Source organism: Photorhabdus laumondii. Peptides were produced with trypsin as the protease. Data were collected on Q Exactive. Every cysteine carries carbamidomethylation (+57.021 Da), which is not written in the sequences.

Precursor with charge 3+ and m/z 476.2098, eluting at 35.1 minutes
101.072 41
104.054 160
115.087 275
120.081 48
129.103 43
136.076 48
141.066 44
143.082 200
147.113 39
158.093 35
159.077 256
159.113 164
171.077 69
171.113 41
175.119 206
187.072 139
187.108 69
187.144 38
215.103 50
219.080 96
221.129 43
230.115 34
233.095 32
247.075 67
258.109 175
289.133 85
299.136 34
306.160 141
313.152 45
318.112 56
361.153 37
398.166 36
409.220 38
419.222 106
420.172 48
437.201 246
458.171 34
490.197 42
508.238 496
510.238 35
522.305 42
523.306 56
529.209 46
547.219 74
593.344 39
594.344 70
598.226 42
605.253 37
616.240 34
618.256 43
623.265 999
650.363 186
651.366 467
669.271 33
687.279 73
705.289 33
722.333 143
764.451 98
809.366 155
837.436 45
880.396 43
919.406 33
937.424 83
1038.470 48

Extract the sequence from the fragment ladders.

With m/z 476.2098 and charge 3+, the precursor has a neutral mass of 1425.608 Da.

Stepping through the y ions from the C-terminus, beginning from water plus a proton (19.018):
y1 175.119: +156.101 = R
y2 306.160: +131.041 = M
y3 437.201: +131.041 = M
y4 508.238: +71.037 = A
y5 623.265: +115.027 = D
y6 722.333: +99.068 = V
y7 809.366: +87.033 = S
y8 880.396: +71.030 = A
y9 937.424: +57.028 = G
y10 1038.470: +101.046 = T
Step from the last y ion to MH+: 388.14 = an unread stretch

For the b series, read from the N-terminus and start from a proton (1.007):
b2 143.082: +142.075 = a gap consistent with A + A
b3 258.109: +115.027 = D
b5 490.197: +232.088 = a gap that could be M + T
b6 547.219: +57.022 = G
b7 618.256: +71.037 = A
b8 705.289: +87.033 = S

Given the precursor mass, the b ion at 258.109 and the y ion at 1038.470 break bonds that are 131.04 apart: M

Putting the steps together: {142.075}DMTGASVDAMMR. This is not a full sequence.

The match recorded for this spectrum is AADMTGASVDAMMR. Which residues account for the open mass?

142.075: AA, 142.074 by calculation
Peptide mass: 1425.605 Da (calculated).

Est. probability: 99%
Ions assigned:
imm(M) 104.054
a2 115.087
int TG-H2O 141.066
b2 143.082
y1-NH3 158.093
int TG 159.077
int SV-CO 159.113
y1 175.119
int AD 187.072
int SV 187.108
int VD 215.103
int DM-CO 219.080
a3 230.115
int MT 233.095
int DM 247.075
b3 258.109
y2-NH3 289.133
y2 306.160
int ADM 318.112
int MTGA 361.153
y3-NH3 420.172
y3 437.201
b5 490.197
y4 508.238
b6-H2O 529.209
b6 547.219
y5-H2O 605.253
b7 618.256
y5 623.265
b8-H2O 687.279
b8 705.289
y6 722.333
y7 809.366
y8 880.396
y9 937.424
y10 1038.470